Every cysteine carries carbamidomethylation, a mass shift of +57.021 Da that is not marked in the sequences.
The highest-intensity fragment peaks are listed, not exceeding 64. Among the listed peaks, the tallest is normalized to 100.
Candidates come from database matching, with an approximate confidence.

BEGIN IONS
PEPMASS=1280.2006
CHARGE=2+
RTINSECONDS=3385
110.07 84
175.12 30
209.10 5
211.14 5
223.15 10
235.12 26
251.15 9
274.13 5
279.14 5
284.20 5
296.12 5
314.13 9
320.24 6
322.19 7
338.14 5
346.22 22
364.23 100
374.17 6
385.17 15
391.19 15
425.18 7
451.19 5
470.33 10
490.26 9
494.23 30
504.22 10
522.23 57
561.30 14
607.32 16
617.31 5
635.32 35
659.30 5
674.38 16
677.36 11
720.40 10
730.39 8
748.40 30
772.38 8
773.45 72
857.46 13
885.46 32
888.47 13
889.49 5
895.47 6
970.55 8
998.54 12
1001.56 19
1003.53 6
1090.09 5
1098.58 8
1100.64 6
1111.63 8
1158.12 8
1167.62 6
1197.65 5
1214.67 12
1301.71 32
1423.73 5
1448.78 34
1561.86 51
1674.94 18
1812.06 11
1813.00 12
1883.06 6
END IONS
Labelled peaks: {"175.12": "y1 +R", "391.19": "y3 +SE", "490.26": "y4 +V", "561.30": "y5 +A", "674.38": "y6 +L", "773.45": "y7 +V", "888.47": "y8 +D", "1001.56": "y9 +L", "1100.64": "y10 +V", "1214.67": "y11 +N", "1301.71": "y12 +S", "1448.78": "y13 +F", "1561.86": "y14 +L", "1674.94": "y15 +I", "1883.06": "y17 +AH", "1098.58": "y20++ +PSE", "364.23": "b3 +ILH", "677.36": "b6 +PSE", "748.40": "b7 +A", "885.46": "b8 +H", "998.54": "b9 +I", "1111.63": "b10 +L", "730.39": "b13++ +FSN", "374.17": "y3-NH3", "1197.65": "y11-NH3", "1158.12": "y21-H2O++", "346.22": "b3-H2O", "720.40": "a7", "857.46": "a8", "970.55": "a9", "209.10": "internal AH", "223.15": "internal LH-CO", "235.12": "internal HP", "251.15": "internal LH", "284.20": "internal VLA", "296.12": "internal PSE-H2O", "314.13": "internal PSE", "322.19": "internal AHI", "338.14": "internal EAH", "385.17": "internal PSEA", "425.18": "internal SEAH", "451.19": "internal HPSE", "522.23": "internal PSEAH", "635.32": "internal PSEAHI", "110.07": "immonium H"}
Proposed sequence: ILHPSEAHILFSNVLDVLAVSER
Estimated confidence: very high, 99%
Mods: none | Mass error: +0.4 ppm | Matched intensity: 85% | Neutral mass: 2558.387 Da

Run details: Sample conditions: run type: standard. The fragmentation method was HCD. No biological sample was used; the peptides were synthesised.